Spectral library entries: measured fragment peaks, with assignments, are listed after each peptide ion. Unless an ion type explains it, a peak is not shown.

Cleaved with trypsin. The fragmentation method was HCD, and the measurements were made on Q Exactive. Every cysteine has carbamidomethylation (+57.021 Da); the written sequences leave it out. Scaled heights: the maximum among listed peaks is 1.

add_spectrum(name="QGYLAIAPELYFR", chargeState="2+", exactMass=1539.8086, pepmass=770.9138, peakList={120.081: (0.12, "Imm-F"), 136.076: (0.59, "Imm-Y"), 168.077: (0.24, "b2-H2O"), 175.119: (0.23, "y1"), 186.087: (0.28, "b2"), 221.091: (0.09, "GY internal"), 227.102: (0.08, "PE internal"), 331.139: (0.15, "b3-H2O"), 332.123: (0.27, "b3-NH3"), 334.175: (0.17, "GYL internal"), 340.187: (0.09, "PEL internal"), 349.149: (0.70, "b3"), 405.213: (0.14, "GYLA internal"), 444.225: (0.10, "b4-H2O"), 445.208: (0.34, "b4-NH3"), 515.264: (0.13, "b5-H2O"), 516.245: (0.28, "b5-NH3"), 598.334: (0.21, "y4"), 761.909: (0.11, "prec-H2O++"), 762.401: (0.08, "prec-NH3++"), 807.405: (0.08, "y6-NH3"), 824.430: (0.80, "y6"), 895.466: (1.00, "y7"), 1008.550: (0.76, "y8"), 1079.588: (0.77, "y9"), 1192.670: (0.41, "y10"), 1355.728: (0.09, "y11")})
Reliability: confident

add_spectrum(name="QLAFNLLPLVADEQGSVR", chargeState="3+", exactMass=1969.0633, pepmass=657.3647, peakList={120.081: (0.29, "Imm-F"), 175.119: (0.30, "y1"), 183.149: (0.64, "LP-CO internal"), 211.144: (0.72, "LP internal"), 214.154: (0.08, "a2"), 228.134: (0.08, "NL internal"), 242.149: (0.13, "b2"), 262.117: (0.11, "FN internal"), 310.212: (0.22, "PLV internal"), 313.186: (0.13, "b3"), 333.154: (0.11, "AFN internal"), 375.202: (0.08, "FNL internal"), 381.248: (0.09, "PLVA internal"), 418.240: (0.30, "y4"), 446.237: (0.13, "LAFN internal"), 496.273: (0.09, "PLVAD internal"), 529.272: (0.09, "y5-NH3"), 546.297: (0.30, "y5"), 556.283: (0.12, "b5-H2O"), 557.272: (0.18, "b5-NH3"), 574.296: (0.21, "b5"), 585.807: (0.14, "y11++"), 669.374: (0.20, "b6-H2O"), 670.355: (0.56, "b6-NH3"), 675.342: (0.51, "y6"), 687.380: (0.31, "b6"), 782.451: (0.08, "b7-H2O"), 783.439: (0.21, "b7-NH3"), 790.368: (0.61, "y7"), 800.463: (0.23, "b7"), 861.404: (1.00, "y8"), 960.472: (0.63, "y9"), 1073.551: (0.17, "y10"), 1170.609: (0.82, "y11")})
Reliability: confident